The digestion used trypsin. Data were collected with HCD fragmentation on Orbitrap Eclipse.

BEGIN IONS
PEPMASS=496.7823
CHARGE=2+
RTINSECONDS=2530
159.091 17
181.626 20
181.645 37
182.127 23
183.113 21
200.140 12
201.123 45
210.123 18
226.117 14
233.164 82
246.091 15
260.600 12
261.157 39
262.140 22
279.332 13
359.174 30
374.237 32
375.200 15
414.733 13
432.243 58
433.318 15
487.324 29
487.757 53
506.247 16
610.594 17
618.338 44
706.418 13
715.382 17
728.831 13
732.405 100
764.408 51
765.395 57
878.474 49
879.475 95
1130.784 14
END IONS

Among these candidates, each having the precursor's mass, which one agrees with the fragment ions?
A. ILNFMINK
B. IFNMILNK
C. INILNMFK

Selected: B, IFNMILNK.

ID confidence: 0.99
Explained peaks: y3 at 374.237; y4 at 487.324; y7 at 879.475; b2 at 261.157; b3 at 375.200; b4 at 506.247; b6 at 732.405; b6-NH3 at 715.382; a2 at 233.164; int. NMI at 359.174